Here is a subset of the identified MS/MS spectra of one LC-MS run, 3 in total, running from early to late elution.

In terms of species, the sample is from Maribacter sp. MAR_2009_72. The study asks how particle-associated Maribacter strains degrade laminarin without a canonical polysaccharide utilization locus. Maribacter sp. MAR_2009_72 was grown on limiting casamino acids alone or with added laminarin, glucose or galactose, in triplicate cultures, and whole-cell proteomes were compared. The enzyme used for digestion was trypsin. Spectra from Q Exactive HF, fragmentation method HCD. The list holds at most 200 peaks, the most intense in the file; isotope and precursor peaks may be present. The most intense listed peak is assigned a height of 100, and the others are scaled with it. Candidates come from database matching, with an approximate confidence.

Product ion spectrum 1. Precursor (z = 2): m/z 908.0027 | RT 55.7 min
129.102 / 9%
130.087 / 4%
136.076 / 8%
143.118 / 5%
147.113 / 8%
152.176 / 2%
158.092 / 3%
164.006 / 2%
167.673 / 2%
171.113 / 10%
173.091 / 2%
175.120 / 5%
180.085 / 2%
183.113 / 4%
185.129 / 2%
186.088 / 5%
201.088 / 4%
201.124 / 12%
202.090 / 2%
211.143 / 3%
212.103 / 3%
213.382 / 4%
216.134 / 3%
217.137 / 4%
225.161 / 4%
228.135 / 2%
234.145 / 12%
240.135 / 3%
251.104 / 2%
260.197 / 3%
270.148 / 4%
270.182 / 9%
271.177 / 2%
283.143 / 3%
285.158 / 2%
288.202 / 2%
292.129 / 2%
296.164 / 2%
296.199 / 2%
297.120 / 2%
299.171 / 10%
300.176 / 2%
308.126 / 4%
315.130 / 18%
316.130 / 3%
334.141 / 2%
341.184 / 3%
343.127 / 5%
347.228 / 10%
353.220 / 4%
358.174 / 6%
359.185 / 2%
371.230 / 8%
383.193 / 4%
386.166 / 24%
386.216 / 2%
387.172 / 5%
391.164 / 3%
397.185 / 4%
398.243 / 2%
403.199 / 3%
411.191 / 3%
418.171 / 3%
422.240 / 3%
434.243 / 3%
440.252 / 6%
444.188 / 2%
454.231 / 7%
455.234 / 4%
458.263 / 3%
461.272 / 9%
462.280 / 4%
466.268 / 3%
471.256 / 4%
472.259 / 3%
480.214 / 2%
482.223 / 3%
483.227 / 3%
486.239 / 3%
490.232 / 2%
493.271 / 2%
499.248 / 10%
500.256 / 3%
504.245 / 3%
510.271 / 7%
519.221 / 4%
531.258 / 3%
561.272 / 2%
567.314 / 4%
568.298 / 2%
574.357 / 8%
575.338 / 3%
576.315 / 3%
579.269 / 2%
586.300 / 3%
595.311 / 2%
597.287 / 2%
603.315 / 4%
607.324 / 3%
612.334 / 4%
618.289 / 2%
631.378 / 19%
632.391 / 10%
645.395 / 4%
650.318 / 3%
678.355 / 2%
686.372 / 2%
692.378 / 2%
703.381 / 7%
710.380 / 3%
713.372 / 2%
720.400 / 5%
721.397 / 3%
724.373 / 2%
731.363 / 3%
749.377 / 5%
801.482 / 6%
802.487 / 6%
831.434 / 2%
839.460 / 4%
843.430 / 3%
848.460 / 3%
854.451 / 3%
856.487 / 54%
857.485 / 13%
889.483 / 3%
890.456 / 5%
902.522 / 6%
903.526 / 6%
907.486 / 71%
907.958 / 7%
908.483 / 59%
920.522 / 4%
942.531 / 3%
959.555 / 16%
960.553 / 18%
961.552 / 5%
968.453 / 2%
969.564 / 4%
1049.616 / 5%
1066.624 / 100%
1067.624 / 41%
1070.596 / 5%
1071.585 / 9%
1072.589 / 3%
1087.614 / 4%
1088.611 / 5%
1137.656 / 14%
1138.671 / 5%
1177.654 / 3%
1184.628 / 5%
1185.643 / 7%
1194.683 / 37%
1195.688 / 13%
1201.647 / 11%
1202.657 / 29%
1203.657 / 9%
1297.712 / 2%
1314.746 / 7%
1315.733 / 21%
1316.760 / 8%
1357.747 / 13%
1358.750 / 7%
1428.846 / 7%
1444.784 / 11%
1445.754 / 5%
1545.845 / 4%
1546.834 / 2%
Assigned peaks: 147.113 (y1 +K) | 234.145 (y2 +S) | 347.228 (y3 +I) | 461.272 (y4 +N) | 574.357 (y5 +L) | 631.378 (y6 +G) | 801.482 (y8 +GI) | 902.522 (y9 +T) | 959.555 (y10 +G) | 1087.614 (y11 +Q) | 1201.647 (y12 +N) | 1314.746 (y13 +L) | 201.088 (b2 +AE) | 315.130 (b3 +N) | 386.166 (b4 +A) | 499.248 (b5 +L) | 612.334 (b6 +L) | 854.451 (b8 +NQ) | 129.102 (y1-H2O) | 130.087 (y1-NH3) | 216.134 (y2-H2O) | 942.531 (y10-NH3) | 1070.596 (y11-NH3) | 1184.628 (y12-NH3) | 1297.712 (y13-NH3) | 297.120 (b3-H2O) | 482.223 (b5-NH3) | 595.311 (b6-NH3) | 173.091 (a2) | 358.174 (a4) | 471.256 (a5) | 228.135 (int GIG) | 285.158 (int GLN) | 299.171 (int NAL) | 398.243 (int IGLN) | 300.176 (int NAL iso1) | 387.172 (b4 iso1) | 802.487 (y8 iso1) | 903.526 (y9 iso1) | 960.553 (y10 iso1) | 961.552 (y10 iso2) | 1088.611 (y11 iso1) | 1202.657 (y12 iso1) | 1203.657 (y12 iso2)
Possible peptides:
1. AENALLNQGTGIGLNISK via the M+2 peak | high, 95%

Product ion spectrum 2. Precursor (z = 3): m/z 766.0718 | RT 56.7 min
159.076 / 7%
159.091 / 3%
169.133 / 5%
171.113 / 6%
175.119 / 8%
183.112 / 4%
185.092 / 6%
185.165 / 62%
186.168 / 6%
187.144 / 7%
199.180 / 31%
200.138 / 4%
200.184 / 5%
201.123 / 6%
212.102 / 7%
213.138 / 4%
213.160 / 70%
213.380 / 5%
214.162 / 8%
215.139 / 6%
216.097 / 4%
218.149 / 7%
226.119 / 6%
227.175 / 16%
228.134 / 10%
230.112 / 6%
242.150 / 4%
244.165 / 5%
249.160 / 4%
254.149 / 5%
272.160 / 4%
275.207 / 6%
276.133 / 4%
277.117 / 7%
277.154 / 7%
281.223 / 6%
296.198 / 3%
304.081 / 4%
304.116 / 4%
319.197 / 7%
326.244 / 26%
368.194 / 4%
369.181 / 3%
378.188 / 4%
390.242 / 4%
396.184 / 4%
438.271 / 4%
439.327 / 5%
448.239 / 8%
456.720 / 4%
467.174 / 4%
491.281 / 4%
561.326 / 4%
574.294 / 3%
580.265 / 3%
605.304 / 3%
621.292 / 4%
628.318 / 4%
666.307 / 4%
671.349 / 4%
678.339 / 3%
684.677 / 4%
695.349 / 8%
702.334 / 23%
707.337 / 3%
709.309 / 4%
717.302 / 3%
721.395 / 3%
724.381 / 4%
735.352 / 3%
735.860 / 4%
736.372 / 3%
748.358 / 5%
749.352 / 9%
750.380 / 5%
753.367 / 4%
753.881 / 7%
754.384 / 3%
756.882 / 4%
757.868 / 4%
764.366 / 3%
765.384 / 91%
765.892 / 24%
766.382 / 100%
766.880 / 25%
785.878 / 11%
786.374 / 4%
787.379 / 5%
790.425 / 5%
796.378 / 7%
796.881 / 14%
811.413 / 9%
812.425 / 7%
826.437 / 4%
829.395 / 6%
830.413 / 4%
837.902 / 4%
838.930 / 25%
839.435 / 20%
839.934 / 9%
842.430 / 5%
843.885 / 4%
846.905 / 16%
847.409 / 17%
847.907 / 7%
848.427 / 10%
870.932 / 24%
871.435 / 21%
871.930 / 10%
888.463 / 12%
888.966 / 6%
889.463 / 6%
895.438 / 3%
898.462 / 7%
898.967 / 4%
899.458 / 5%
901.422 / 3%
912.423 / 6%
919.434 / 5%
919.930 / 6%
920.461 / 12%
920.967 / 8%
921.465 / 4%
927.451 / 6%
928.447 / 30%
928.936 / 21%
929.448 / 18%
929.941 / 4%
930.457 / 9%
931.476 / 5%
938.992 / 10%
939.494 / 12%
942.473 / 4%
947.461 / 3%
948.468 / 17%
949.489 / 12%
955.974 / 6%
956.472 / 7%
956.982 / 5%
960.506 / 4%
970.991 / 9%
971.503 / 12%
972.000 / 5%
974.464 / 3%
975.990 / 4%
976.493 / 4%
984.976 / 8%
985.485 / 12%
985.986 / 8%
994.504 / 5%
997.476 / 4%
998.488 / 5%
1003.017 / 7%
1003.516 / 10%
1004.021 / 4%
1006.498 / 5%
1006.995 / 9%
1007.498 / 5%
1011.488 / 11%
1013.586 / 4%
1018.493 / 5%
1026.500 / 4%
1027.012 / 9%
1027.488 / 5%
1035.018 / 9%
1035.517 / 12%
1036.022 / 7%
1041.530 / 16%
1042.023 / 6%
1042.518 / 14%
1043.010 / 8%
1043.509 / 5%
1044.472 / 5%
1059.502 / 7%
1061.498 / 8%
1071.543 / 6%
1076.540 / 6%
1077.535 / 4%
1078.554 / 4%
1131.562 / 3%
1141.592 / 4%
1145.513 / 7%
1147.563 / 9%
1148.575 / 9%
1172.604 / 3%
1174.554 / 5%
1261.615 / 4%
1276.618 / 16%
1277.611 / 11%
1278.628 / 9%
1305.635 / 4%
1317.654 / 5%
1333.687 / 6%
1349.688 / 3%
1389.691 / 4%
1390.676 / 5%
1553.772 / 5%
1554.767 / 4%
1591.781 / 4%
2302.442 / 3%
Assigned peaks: 175.119 (y1 +R) | 456.720 (y7++) | 735.352 (y12++) | 785.878 (y13++ +T) | 870.932 (y15++ +GL) | 920.461 (y16++ +V) | 970.991 (y17++ +T) | 1035.018 (y18++ +Q) | 227.175 (b2 +LI) | 1076.540 (y9-CH4SO) | 753.881 (y13-CH4SO++) | 838.930 (y15-CH4SO++) | 888.463 (y16-CH4SO++) | 938.992 (y17-CH4SO++) | 1003.017 (y18-CH4SO++) | 1026.500 (y18-NH3++) | 438.271 (b4-H2O) | 199.180 (a2) | 200.184 (a2 iso1) | 735.860 (y12++ iso1) | 754.384 (y13-CH4SO++ iso1) | 786.374 (y13++ iso1) | 839.435 (y15-CH4SO++ iso1) | 839.934 (y15-CH4SO++ iso2) | 871.435 (y15++ iso1) | 871.930 (y15++ iso2) | 888.966 (y16-CH4SO++ iso1) | 889.463 (y16-CH4SO++ iso2) | 920.967 (y16++ iso1) | 921.465 (y16++ iso2) | 939.494 (y17-CH4SO++ iso1) | 1003.516 (y18-CH4SO++ iso1) | 1004.021 (y18-CH4SO++ iso2) | 1035.517 (y18++ iso1) | 1036.022 (y18++ iso2) | 1077.535 (y9-CH4SO iso1)
Possible peptides:
1. LIQTVGLTEVTIDYSRPSM(ox)R via the M+1 peak | high, 90%

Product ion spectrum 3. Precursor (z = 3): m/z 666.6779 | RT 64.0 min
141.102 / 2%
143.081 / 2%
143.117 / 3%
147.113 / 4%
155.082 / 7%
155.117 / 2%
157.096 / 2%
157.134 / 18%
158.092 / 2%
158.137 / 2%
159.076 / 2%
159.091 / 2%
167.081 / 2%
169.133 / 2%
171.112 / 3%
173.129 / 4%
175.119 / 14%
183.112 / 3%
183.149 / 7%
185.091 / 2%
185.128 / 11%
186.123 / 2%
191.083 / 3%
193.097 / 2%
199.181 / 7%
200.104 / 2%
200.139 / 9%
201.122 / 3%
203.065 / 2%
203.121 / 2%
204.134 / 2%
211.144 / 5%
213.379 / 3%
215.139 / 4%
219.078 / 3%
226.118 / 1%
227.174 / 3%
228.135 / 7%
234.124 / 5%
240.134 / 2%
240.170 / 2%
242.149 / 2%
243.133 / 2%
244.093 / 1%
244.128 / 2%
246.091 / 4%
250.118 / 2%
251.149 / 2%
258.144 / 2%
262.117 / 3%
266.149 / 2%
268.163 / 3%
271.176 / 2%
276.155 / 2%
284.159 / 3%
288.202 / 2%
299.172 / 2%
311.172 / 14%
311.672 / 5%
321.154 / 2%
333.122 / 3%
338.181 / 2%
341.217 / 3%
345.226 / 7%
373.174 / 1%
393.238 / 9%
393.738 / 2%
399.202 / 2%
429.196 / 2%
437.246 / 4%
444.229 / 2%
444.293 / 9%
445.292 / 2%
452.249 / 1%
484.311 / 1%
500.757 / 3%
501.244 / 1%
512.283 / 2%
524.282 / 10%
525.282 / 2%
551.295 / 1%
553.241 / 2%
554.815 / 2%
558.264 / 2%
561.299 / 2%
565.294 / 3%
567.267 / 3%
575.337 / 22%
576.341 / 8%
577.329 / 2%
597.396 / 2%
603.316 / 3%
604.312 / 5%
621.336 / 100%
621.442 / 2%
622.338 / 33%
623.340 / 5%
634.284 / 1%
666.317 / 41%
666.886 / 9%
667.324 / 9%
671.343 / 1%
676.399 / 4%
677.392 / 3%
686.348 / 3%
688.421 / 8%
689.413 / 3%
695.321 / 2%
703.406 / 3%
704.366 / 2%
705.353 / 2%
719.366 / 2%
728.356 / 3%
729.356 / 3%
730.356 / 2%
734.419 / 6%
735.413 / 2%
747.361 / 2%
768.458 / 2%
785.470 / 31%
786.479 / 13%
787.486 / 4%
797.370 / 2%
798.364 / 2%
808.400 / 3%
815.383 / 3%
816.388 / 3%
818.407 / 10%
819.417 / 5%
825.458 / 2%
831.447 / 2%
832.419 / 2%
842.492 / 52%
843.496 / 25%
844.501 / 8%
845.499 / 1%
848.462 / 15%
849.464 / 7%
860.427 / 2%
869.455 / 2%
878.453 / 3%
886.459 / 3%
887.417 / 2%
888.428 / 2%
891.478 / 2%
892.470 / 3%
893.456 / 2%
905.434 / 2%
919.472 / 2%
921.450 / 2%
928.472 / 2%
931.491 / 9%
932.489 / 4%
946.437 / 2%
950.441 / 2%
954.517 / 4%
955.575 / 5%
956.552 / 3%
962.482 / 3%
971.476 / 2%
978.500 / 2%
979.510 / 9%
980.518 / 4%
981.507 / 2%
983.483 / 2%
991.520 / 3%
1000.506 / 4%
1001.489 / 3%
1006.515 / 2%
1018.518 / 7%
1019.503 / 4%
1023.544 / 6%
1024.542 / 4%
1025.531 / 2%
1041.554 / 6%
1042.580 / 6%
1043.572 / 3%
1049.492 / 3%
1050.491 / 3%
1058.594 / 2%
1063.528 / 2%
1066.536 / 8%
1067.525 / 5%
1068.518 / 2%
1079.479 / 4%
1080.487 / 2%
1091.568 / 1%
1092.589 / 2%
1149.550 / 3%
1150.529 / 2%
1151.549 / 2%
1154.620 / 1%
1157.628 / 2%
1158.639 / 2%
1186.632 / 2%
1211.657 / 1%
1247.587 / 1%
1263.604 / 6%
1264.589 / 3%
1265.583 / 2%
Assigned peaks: 175.119 (y1 +R) | 338.181 (y2 +Y) | 437.246 (y3 +V) | 524.282 (y4 +S) | 621.336 (y5 +P) | 311.172 (y5++) | 734.419 (y6 +I) | 848.462 (y7 +N) | 979.510 (y8 +M) | 1066.536 (y9 +S) | 185.128 (b2 +AL) | 429.196 (b4 +ED) | 704.366 (b6 +KF) | 818.407 (b7 +N) | 931.491 (b8 +I) | 1018.518 (b9 +S) | 1149.550 (b10 +M) | 1263.604 (b11 +N) | 158.092 (y1-NH3) | 321.154 (y2-NH3) | 604.312 (y5-NH3) | 962.482 (y8-NH3) | 686.348 (b6-H2O) | 1000.506 (b9-H2O) | 1001.489 (b9-NH3) | 500.757 (b9-H2O++) | 501.244 (b9-NH3++) | 157.134 (a2) | 157.096 (int PS-CO) | 167.081 (int PS-H2O) | 173.129 (int IS-CO) | 183.112 (int IS-H2O) | 183.149 (int IP-CO) | 185.091 (int PS) | 191.083 (int SM-CO) | 200.139 (int NI-CO) | 201.122 (int IS) | 211.144 (int IP) | 215.139 (int LE-CO) | 219.078 (int SM) | 228.135 (int NI) | 234.124 (int FN-CO) | 243.133 (int LE) | 244.128 (int DK) | 246.091 (int MN) | 262.117 (int FN) | 266.149 (int PSV-H2O) | 284.159 (int PSV) | 333.122 (int SMN) | 373.174 (int EDK) | 158.137 (a2 iso1) | 311.672 (y5++ iso1) | 525.282 (y4 iso1) | 622.338 (y5 iso1) | 623.340 (y5 iso2) | 819.417 (b7 iso1) | 849.464 (y7 iso1) | 932.489 (b8 iso1) | 980.518 (y8 iso1)
Possible peptides:
1. ALEDKFNISMNIPSVYR via the M+1 peak | very high, 99%